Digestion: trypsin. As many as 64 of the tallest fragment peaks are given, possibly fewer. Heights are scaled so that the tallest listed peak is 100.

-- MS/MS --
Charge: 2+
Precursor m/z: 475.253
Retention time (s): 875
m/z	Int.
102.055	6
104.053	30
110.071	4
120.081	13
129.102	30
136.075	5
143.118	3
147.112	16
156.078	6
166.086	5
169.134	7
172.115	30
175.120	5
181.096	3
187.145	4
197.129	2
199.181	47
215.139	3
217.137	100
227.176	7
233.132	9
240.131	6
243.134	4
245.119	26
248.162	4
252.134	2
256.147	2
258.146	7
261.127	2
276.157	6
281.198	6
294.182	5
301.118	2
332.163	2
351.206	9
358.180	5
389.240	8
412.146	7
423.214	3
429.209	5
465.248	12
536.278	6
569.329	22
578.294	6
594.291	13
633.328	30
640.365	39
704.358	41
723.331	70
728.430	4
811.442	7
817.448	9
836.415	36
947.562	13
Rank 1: LLEENGFK (confidence 0.99)
PTMs: none; Chemical formula: C43H68N10O14; Matched intensity: 35%; Cleavages seen: 7 of 7; Stretches of unproven order: none
Peak labels: 102.055 -> imm E, 120.081 -> imm F, 129.102 -> y1-H2O+, 147.112 -> y1+, 199.181 -> a2+, 227.176 -> b2+, 294.182 -> y2+, 301.118 -> int ENG, 351.206 -> y3+, 465.248 -> y4+, 594.291 -> y5+, 723.331 -> y6+, 836.415 -> y7+